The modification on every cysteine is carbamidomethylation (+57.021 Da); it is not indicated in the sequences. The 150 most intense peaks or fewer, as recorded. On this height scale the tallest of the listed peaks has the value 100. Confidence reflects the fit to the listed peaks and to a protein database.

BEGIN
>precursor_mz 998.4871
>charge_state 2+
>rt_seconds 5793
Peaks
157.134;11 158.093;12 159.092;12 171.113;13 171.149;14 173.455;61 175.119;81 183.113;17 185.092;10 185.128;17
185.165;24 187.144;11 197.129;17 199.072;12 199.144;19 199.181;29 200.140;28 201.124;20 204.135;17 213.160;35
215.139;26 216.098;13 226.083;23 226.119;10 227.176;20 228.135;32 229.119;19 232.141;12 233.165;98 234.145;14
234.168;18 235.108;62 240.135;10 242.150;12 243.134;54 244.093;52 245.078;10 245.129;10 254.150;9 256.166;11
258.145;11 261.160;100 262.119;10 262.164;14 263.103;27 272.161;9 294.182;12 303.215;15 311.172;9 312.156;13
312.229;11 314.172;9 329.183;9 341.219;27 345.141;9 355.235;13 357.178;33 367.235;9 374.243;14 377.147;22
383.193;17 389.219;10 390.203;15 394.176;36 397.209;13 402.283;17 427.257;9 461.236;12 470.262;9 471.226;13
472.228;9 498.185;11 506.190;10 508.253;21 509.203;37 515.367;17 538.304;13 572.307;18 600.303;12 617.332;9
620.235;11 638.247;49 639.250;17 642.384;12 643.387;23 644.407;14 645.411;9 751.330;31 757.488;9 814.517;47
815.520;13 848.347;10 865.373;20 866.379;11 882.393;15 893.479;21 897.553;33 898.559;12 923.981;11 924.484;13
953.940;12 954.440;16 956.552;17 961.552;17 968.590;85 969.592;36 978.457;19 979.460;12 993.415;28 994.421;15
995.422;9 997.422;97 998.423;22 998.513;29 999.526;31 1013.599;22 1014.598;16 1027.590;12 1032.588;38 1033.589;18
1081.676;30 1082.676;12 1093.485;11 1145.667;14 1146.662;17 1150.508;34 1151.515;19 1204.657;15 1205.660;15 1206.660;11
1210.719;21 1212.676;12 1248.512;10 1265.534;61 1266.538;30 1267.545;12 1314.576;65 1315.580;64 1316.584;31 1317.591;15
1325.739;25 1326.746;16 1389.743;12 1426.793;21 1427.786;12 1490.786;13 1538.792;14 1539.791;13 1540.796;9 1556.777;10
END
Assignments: 175.12 is y1 +R | 303.22 is y2 +K | 402.28 is y3 +V | 515.37 is y4 +I | 644.41 is y5 +E | 757.49 is y6 +I | 814.52 is y7 +G | 961.55 is y8 +M(ox) | 1032.59 is y9 +A | 1145.67 is y10 +I | 1389.74 is y12 +DE | 1490.79 is y13 +T | 263.10 is b2 +DF | 377.15 is b3 +N | 506.19 is b4 +E | 158.09 is y1-17 | 897.55 is y8-64 | 968.59 is y9-64 | 1081.68 is y10-64 | 1210.72 is y11-64 | 1325.74 is y12-64 | 1426.79 is y13-64 | 235.11 is a2 | 645.41 is y5 isotope | 815.52 is y7 isotope | 898.56 is y8-64 isotope | 969.59 is y9-64 isotope | 1033.59 is y9 isotope | 1082.68 is y10-64 isotope | 1146.66 is y10 isotope | 1326.75 is y12-64 isotope | 1427.79 is y13-64 isotope
Top hit: DFNETDEIAM(ox)GIEIVKR, confident, 99%
Mods: oxidation on M10
Elemental formula: C85H138N22O31S
Backbone bonds with an ion: 14 of 16
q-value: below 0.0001
Protein: Chaperonin GroEL (groEL, Q8R5X7)
Species: Fusobacterium nucleatum
Neutral mass: 1994.960 Da
Stretches of unproven order: D1-F2, D6-E7

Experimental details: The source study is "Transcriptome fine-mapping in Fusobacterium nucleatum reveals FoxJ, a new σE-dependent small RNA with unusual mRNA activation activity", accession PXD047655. The sample is from Fusobacterium nucleatum subsp. nucleatum ATCC 23726. The sample: strain: ATCC 23726; material: cells; genome: NZ_CP028109.1. Digested with trypsin. Recorded with HCD fragmentation (instrument: Orbitrap Fusion).